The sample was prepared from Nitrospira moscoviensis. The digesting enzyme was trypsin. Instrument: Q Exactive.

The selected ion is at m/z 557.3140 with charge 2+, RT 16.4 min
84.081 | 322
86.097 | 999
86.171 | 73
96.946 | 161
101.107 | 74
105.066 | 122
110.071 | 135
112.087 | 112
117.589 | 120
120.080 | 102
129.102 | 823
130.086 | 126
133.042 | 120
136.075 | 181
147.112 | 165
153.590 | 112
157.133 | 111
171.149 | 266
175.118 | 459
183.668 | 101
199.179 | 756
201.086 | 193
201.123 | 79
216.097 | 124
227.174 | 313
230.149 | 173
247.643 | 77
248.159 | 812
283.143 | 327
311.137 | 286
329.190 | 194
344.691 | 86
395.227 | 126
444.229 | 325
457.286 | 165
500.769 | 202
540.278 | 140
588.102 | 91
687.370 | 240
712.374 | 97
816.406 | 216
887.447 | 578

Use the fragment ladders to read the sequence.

For precursor m/z 557.3140 and charge 2+: neutral mass 1112.613 Da.

y-ion series, C-terminus onward, starting at 19.018 (water plus a proton):
y1 175.118: +156.100 = R
y3 329.190: +154.072 = a gap that could be G + P
y4 457.286: +128.096 = K
y6 687.370: +230.084 = a gap that could be E + T
y7 816.406: +129.036 = E
y8 887.447: +71.041 = A
Intact peptide (MH+) less the final y ion: 226.17 = maybe L/I + L/I

Partial sequence: [226.17]AE[230.084]K[154.072]R.

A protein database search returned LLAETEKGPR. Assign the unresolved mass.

226.17: LL, 226.168 by calculation
230.084: TE, 230.090 by calculation
154.072: GP, 154.074 by calculation
Calculated mass 1112.619 Da; observed 1112.613 Da.

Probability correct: 0.99
What each peak is: 84.081: imm K-NH3; 86.097: imm L/I; 101.107: imm K; 112.087: imm R-NH3; 175.118: y1; 199.179: a2; 201.086: AE internal; 227.174: b2; 329.190: y3; 444.229: y8++; 457.286: y4; 500.769: y9++; 687.370: y6; 816.406: y7; 887.447: y8